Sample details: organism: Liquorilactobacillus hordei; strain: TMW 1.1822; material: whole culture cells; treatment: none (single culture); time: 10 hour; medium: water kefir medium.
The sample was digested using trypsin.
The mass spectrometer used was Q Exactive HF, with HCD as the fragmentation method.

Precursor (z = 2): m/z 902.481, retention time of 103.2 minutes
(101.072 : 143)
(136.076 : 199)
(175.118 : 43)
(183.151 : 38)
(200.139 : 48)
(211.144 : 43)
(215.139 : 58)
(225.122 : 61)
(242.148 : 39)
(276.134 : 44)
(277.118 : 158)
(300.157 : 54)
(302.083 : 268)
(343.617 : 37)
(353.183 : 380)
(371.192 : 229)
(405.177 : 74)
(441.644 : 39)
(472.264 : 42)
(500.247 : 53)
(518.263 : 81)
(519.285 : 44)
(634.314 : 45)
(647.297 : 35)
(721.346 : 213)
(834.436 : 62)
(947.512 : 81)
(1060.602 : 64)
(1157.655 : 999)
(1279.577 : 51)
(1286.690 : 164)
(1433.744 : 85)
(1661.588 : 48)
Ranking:
- ELQFEPILISDATATR (confident, 99%)
PTMs: none
Share of listed intensity explained: 80%
Bond coverage: 10 of 15
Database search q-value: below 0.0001
Protein's organism: Liquorilactobacillus hordei
Measured neutral mass: 1802.947 Da
Order not fixed by the main ion series: E1-Q3, A12-T15
Annotation:
175.118 → y1+
519.285 → y5+
634.314 → y6+
721.346 → y7+
834.436 → y8+
947.512 → y9+
1060.602 → y10+
1157.655 → y11+
1286.690 → y12+
1433.744 → y13+
371.192 → b3+
518.263 → b4+
647.297 → b5+
225.122 → b2-H2O+
353.183 → b3-H2O+
500.247 → b4-H2O+
215.139 → a2+
183.151 → int PI-CO
211.144 → int PI
242.148 → int LQ
276.134 → int QF
277.118 → int FE
405.177 → int QFE
101.072 → Q immonium